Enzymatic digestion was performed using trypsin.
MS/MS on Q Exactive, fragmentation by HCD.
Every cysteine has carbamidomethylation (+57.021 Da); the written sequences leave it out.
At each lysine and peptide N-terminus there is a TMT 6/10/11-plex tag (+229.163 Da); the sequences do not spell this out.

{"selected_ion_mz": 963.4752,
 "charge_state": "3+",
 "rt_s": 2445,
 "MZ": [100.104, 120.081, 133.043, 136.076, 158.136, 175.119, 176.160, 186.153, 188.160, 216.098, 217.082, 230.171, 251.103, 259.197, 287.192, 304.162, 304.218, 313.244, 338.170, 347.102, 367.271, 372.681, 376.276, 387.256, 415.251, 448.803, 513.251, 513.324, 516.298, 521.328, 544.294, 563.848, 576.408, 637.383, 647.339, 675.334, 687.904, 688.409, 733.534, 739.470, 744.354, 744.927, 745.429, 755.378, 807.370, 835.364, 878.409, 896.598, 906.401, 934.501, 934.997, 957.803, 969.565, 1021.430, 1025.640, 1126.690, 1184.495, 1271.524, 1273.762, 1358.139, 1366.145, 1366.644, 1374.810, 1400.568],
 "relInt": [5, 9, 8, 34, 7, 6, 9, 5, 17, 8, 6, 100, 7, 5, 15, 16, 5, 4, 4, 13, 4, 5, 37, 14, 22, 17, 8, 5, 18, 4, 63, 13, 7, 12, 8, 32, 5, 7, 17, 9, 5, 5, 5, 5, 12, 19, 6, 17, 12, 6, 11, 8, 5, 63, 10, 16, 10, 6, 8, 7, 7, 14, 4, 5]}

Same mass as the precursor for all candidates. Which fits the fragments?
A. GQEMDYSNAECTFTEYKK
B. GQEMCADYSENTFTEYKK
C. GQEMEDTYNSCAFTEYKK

(B)
Counting the matched b and y ions gives 17 for A, 25 for B and 16 for C.

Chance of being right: 0.99
Fragment ions: 120.081 immonium F | 133.043 immonium C(cam) | 136.076 immonium Y | 216.098 int. NT | 217.082 int. SE | 230.171 tag ion | 251.103 int. YS | 259.197 a1 | 287.192 b1 | 347.102 int. CAD | 367.271 y2 2+ | 376.276 y1 | 387.256 a2 | 415.251 b2 | 448.803 y3 2+ | 513.324 y4 2+ | 516.298 a3 | 521.328 int. YK | 544.294 b3 | 563.848 y5 2+ | 637.383 y6 2+ | 647.339 a4 | 675.334 b4 | 687.904 y7 2+ | 688.409 y7 2+ isotope | 733.534 y2 | 744.927 y8 2+ | 745.429 y8 2+ isotope | 807.370 a5 | 835.364 b5 | 878.409 a6 | 896.598 y3 | 906.401 b6 | 934.501 y11 2+ | 934.997 y11 2+ isotope | 957.803 precursor-NH3 3+ | 1021.430 b7 | 1025.640 y4 | 1126.690 y5 | 1184.495 b8 | 1271.524 b9 | 1273.762 y6 | 1374.810 y7 | 1400.568 b10